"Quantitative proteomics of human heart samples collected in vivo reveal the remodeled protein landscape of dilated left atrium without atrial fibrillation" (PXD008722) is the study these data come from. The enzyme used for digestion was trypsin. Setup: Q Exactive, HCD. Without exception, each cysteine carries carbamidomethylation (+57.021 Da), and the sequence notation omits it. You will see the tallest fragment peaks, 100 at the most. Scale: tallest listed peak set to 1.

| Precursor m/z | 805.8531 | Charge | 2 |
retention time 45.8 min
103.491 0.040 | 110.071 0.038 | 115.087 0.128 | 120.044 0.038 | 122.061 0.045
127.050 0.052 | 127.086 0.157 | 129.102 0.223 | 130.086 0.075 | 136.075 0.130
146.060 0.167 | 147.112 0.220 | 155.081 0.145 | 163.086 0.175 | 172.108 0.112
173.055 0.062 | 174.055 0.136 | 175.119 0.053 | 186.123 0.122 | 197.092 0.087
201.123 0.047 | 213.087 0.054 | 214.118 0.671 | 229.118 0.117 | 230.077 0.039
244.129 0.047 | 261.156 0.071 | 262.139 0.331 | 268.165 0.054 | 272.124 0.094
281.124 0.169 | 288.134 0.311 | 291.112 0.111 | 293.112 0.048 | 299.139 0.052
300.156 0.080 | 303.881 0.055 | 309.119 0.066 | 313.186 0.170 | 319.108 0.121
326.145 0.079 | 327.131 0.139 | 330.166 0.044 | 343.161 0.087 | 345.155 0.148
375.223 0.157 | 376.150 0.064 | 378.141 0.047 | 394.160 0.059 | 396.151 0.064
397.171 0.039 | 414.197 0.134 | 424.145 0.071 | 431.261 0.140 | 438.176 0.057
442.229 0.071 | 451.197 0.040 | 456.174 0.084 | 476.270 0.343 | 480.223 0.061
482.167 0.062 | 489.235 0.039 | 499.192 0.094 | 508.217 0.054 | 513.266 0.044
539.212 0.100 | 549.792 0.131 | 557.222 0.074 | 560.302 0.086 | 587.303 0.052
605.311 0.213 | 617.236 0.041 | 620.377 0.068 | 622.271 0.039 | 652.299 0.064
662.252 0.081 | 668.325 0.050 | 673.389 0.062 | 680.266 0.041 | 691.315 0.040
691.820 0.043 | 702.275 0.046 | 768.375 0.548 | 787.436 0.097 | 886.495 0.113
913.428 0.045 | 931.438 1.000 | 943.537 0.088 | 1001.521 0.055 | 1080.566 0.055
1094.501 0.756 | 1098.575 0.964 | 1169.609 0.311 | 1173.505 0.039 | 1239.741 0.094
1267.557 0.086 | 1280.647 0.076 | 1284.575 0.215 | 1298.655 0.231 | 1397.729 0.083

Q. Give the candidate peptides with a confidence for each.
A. GDGPW(kyn)YYYETIDK [90%]

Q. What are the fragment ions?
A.
- y1-H2O, 129.102
- y1-NH3, 130.086
- imm. Y, 136.075
- y1, 147.112
- b2, 173.055
- b3, 230.077
- y2-H2O, 244.129
- y2, 262.139
- b4-H2O, 309.119
- b4, 327.131
- int(TID), 330.166
- int(GPW(kyn)), 345.155
- y3, 375.223
- int(YET-H2O), 376.150
- int(YET), 394.160
- int(PW(kyn)Y), 451.197
- int(YYE), 456.174
- y4, 476.270
- b5-H2O, 499.192
- int(GPW(kyn)Y), 508.217
- int(YYET), 557.222
- y5-H2O, 587.303
- y5, 605.311
- b6-H2O, 662.252
- b6, 680.266
- y10^2, 691.315
- y10^2 isotope, 691.820
- y6, 768.375
- y7-H2O, 913.428
- y7, 931.438
- y8, 1094.501
- y9-NH3, 1267.557
- y9, 1284.575

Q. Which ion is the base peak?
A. The annotation at m/z 931.438 is y7, which stands for the last 7 residues (YYETIDK), charge 1+.

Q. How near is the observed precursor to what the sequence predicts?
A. The computed m/z is 805.8541; the error is therefore -1.2 ppm.

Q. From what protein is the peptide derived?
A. NADH dehydrogenase [ubiquinone] 1 beta subcomplex subunit 5, mitochondrial (NDUFB5, O43674), residues 164 to 176.

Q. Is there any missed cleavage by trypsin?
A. Missed cleavages: none.